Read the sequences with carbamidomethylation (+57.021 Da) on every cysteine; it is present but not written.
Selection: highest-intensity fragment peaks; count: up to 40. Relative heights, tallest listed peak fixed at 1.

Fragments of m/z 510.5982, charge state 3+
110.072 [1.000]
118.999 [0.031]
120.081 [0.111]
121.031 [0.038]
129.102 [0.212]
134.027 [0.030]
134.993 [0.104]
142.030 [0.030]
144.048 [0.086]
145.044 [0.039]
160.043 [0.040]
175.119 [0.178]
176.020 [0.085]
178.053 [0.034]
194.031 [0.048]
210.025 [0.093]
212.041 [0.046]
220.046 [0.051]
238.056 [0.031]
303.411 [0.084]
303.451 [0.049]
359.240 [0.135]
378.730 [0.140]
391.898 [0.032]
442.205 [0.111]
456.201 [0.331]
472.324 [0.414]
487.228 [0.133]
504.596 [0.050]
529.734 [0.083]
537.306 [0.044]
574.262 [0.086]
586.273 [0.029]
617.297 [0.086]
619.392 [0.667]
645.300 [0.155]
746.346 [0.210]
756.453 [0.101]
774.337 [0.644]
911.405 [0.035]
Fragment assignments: 175.119 = y1 +R, 359.240 = y3 +LA, 472.324 = y4 +L, 619.392 = y5 +F, 756.453 = y6 +H, 378.730 = y6^2, 487.228 = b5, 574.262 = b6 +S, 645.300 = b7 +A, 774.337 = b8 +E, 911.405 = b9 +H, 456.201 = b9^2, 529.734 = b10^2 +F, 586.273 = b11^2 +L, 617.297 = a7, 746.346 = a8, 504.596 = prec-H2O^3, 110.072 = immonium H, 120.081 = immonium F
Call: ASRGDSAEHFLLAR (prob. 99%)
Molecular formula: C65H104N22O21
Calculated mass: 1528.7746 Da
Precursor error: -1.2 ppm
Bonds covered: 8 of 13
Protein: rRNA methyltransferase 2, mitochondrial (Dvir\GJ10992, B4M4R8)
Species: Drosophila virilis
Measured neutral mass: 1528.773 Da
Order not shown by the fragments: A1-D5, L12-A13

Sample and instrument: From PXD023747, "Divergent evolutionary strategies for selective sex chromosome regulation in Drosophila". The sample was taken from Drosophila virilis. Conditions of this sample: treatment: FLAG pull-down of MSL2vir-FLAG; extract: anti-FLAG affinity purification, on-bead tryptic digest. Protease for the digest: trypsin. Spectra were recorded on Q Exactive HF using HCD fragmentation.